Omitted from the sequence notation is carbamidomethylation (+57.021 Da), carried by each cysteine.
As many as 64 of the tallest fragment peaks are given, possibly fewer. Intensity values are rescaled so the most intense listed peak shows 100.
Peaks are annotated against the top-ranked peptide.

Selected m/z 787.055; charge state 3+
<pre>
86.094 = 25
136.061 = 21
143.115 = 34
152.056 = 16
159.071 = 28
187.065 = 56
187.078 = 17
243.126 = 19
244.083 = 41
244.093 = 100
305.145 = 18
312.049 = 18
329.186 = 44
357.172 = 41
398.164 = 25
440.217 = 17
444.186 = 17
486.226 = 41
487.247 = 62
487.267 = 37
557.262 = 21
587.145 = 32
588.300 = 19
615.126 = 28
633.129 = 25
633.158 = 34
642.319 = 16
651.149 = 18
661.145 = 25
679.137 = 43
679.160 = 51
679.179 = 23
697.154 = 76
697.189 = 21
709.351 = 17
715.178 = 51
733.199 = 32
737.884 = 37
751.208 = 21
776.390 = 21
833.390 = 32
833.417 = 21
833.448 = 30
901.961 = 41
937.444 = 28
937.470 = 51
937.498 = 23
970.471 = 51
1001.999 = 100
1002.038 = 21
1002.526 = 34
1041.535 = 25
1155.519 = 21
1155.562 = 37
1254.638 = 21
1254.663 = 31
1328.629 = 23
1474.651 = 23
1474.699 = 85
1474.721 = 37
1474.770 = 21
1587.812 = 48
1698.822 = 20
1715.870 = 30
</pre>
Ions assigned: imm(L/I) 86.094, b3 244.093, a4 329.186, b4 357.172, b5 486.226, y5 487.247, b6 557.262, y6 588.300, y14^2+ 709.351, y8 776.390, y9 833.390, y19^2+ 937.444, y10 970.471, y12 1155.519, y15 1474.699, y17-NH3 1698.822
Best hit: DAGIEASQIGYVNAHGTSTPAGDK
Confidence in the match: near certain, 99%
Elemental formula: C99H155N29O38
Share of listed intensity explained: 29%
Backbone bonds with an ion: 12 of 23
From protein: 3-oxoacyl-[acyl-carrier-protein] synthase 2 (fabF, P0AAI7)
Residues: 290-313
Taxon: Escherichia coli
Neutral mass: 2358.143 Da

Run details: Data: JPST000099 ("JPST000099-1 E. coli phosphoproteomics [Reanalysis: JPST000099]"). Organism: Escherichia coli. Conditions of this sample: extract: phosphopeptide enrichment. The digest was prepared with trypsin. Spectra from TripleTOF 5600.